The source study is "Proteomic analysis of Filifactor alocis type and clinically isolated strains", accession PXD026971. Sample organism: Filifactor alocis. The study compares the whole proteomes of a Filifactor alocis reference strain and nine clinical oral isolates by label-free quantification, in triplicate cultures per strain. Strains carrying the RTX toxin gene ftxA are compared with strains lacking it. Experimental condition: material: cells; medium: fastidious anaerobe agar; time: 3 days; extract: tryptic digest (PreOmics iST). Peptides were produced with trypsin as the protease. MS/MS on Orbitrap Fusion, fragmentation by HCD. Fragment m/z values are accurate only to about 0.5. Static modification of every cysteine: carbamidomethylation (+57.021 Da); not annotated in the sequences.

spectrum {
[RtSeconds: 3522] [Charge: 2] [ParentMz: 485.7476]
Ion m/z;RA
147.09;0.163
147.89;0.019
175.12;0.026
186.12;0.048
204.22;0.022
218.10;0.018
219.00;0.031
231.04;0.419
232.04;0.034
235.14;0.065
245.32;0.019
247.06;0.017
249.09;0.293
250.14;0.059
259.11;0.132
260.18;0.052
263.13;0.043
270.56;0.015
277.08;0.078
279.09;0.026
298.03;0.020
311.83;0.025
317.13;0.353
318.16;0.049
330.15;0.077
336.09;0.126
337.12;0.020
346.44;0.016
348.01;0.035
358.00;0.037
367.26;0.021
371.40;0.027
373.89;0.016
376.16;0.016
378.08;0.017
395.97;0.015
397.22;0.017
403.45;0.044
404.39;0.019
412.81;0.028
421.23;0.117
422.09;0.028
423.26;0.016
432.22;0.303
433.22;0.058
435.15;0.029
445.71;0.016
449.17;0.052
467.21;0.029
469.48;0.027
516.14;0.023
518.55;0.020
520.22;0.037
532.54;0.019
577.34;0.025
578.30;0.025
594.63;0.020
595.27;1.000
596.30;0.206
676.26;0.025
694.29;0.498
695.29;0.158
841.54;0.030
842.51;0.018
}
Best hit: EFVYDGLK
Reliability: near certain
Modified residues: none | Chemical formula: C46H67N9O14 | Intensity explained: 66% | Bonds covered: 7 of 7 | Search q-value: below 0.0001 | Protein: Aminotransferase (HMPREF0389_00952, D6GQH7) | Residues: 208-215 | Residues whose order the peaks leave open: none
Assignments: {"147.09": "y1 +K", "260.18": "y2 +L", "317.13": "y3 +G", "432.22": "y4 +D", "595.27": "y5 +Y", "694.29": "y6 +V", "841.54": "y7 +F", "421.23": "y7²⁺", "277.08": "b2 +EF", "577.34": "y5-H2O", "578.30": "y5-NH3", "676.26": "y6-H2O", "259.11": "b2-H2O", "249.09": "a2", "433.22": "y4 M+1", "596.30": "y5 M+1", "695.29": "y6 M+1", "842.51": "y7 M+1"}